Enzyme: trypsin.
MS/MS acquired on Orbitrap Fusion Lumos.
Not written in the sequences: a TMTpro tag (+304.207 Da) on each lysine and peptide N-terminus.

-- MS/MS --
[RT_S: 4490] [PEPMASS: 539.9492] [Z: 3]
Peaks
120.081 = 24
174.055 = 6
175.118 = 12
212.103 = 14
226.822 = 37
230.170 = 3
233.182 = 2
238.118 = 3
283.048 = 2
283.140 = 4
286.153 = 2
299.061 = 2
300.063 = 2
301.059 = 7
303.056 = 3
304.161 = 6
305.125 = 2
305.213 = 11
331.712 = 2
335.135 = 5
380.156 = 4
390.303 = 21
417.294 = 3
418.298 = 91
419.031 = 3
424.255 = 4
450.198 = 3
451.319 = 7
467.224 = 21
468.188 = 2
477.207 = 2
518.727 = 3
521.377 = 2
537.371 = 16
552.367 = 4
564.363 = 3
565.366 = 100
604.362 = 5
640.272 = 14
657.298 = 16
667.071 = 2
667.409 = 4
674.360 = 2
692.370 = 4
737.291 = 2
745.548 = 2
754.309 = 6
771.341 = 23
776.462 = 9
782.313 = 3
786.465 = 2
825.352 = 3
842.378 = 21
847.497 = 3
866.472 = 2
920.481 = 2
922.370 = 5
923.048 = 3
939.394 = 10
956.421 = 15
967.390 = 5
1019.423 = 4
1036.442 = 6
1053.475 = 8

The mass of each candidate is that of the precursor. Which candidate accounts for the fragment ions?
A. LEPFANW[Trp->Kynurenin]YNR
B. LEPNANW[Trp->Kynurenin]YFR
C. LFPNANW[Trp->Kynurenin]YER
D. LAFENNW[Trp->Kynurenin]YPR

C (LFPNANW[Trp->Kynurenin]YER). Matching b and y ions: 2 for A, 2 for B, 12 for C and 2 for D.

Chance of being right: 90%
Ion assignments:
120.08,immonium F
175.12,y(1)
212.10,internal PN
283.14,internal PNA
286.15,y(2)-H2O
304.16,y(2)
305.13,internal NW[Trp->Kynurenin]
305.21,intact tag
390.30,a(1)
418.30,b(1)
450.20,y(3)-NH3
467.22,y(3)
468.19,internal NW[Trp->Kynurenin]Y
518.73,y(8)-NH3++
537.37,a(2)
565.37,b(2)
640.27,y(4)-NH3
657.30,y(4)
754.31,y(5)-NH3
771.34,y(5)
776.46,b(4)
825.35,y(6)-NH3
842.38,y(6)
847.50,b(5)
939.39,y(7)-NH3
956.42,y(7)
1036.44,y(8)-NH3
1053.48,y(8)